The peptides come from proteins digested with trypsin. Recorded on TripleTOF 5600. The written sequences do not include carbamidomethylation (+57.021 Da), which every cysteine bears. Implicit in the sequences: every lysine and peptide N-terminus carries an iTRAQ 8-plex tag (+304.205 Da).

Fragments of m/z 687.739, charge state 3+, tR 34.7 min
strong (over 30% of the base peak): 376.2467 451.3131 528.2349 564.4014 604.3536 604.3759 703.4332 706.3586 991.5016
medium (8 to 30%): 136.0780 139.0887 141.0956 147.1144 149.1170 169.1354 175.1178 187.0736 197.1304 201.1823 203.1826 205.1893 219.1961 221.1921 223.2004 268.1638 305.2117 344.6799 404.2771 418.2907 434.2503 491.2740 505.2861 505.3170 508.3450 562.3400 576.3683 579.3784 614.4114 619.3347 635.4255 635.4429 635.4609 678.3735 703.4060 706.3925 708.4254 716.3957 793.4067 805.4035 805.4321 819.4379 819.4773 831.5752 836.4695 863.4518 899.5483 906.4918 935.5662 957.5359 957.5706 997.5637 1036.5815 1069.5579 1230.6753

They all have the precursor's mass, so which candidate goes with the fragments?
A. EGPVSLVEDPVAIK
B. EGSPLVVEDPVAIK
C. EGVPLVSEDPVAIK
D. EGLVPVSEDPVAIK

D (EGLVPVSEDPVAIK). The b and y ions that match come to 7 for A, 7 for B, 8 for C and 10 for D.

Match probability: 99%
Peak annotations:
- 451.3131: y(1)
- 703.4332: b(4)
- 604.3536: b(3)
- 564.4014: y(2)
- 305.2117: whole tag
- 491.2740: b(2)
- 635.4429: y(3)
- 831.5752: y(5)
- 1230.6753: b(9)
- 434.2503: b(1)
- 576.3683: a(3)
- 268.1638: internal PVA
- 899.5483: b(6)